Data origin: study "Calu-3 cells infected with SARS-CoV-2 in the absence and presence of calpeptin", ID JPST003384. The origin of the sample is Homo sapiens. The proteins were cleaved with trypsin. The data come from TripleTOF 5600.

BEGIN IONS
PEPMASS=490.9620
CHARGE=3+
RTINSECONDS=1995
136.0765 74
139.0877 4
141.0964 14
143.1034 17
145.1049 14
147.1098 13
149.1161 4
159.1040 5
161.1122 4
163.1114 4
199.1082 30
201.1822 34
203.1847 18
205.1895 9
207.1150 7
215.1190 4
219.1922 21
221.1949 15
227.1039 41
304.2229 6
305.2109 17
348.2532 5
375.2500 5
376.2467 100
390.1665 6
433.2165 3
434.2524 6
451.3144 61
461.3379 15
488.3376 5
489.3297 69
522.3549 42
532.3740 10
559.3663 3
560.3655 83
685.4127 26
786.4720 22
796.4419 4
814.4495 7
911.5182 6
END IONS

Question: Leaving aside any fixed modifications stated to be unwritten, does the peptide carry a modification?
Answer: Yes, it has an iTRAQ 8-plex tag on the N-terminus and an iTRAQ 8-plex tag on K8.

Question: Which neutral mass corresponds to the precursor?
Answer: 1469.864 Da = 3 × (m/z − 1.00728).

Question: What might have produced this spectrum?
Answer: [+304.2054]-ALAPEYAK[+304.2054] [0.99]

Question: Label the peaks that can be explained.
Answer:
Imm-Y	136.0765
whole tag	305.2109
a1	348.2532
b1	376.2467
y1	451.3144
a2	461.3379
b2	489.3297
y2	522.3549
a3	532.3740
b3	560.3655
y3	685.4127
y4-H2O	796.4419
y4	814.4495

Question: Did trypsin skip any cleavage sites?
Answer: No.

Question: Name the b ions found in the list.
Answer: b1, b2 and b3.

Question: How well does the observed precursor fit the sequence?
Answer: The calculated m/z is 490.9641, so the error is -4.2 ppm.